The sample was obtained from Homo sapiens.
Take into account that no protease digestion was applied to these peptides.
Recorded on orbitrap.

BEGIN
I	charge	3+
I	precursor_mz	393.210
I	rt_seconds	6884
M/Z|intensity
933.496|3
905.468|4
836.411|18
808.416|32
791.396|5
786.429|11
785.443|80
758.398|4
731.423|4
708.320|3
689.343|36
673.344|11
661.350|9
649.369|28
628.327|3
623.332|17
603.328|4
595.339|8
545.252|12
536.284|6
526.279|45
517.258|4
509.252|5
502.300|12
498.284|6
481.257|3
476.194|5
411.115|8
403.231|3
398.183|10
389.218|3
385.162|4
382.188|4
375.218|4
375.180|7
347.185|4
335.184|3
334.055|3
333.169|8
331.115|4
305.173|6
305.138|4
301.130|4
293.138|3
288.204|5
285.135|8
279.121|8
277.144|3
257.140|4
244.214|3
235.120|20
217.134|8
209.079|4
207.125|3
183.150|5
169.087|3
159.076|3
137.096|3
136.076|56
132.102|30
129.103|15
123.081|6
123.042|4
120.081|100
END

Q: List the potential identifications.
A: FPFHFVDRL, probability 99%

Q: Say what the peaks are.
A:
y1+ 132.102
y2+ 288.204
y3+ 403.231
y4+ 502.300
y5+ 649.369
y6+ 786.429
y7+ 933.496
a2+ 217.134
internal PFH 382.188
internal PFHFV 628.327
imm(F) 120.081

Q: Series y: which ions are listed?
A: y1, y2, y3, y4, y5, y6 and y7.

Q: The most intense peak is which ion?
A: For m/z 120.081, the assignment is imm(F): the immonium ion of phenylalanine.

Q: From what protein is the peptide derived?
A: Small ribosomal subunit protein uS9m (MRPS9, P82933), residues 315 to 323.

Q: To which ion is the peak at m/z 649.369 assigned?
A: The peak at m/z 649.369 is assigned to y5+, which represents the last 5 residues (FVDRL), charge 1+.